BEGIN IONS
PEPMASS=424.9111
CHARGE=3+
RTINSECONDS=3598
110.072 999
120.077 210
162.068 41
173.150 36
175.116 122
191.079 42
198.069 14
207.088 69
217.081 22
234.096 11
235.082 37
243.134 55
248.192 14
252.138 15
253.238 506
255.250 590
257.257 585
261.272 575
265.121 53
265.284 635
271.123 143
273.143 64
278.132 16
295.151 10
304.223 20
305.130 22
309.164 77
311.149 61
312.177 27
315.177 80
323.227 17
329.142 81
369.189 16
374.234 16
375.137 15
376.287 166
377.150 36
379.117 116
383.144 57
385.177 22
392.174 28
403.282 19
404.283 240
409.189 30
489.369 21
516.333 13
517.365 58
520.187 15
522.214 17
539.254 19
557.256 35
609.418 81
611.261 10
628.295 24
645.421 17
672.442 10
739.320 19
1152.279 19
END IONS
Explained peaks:
H immonium	110.072
y1+	175.116
y2-NH3+	295.151
y2+	312.177
a1+	376.287
b1+	404.283
y3-NH3+	409.189
a2+	489.369
b2+	517.365
y4+	557.256
y5-NH3+	611.261
y5+	628.295
b3+	645.421
y6-NH3+	739.320
What it could be:
1. (+304.21)-VLQAMNHR 99%
Modifications: a TMTpro tag on the N-terminus; Calculated monoisotopic mass: 1271.7093 Da; Cleavages seen: 6 of 7; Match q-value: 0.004; Neutral mass: 1271.711 Da; Order not fixed by the main ion series: M5-N6

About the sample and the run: Source organism: Cricetulus griseus. Experimental condition: run type: fraction series; strain: CHO-K1 GS; material: cells; extract: tryptic peptides, high pH reversed-phase fraction; fraction: fraction 4. Proteolysis was carried out with trypsin. Spectra were acquired on timsTOF Pro.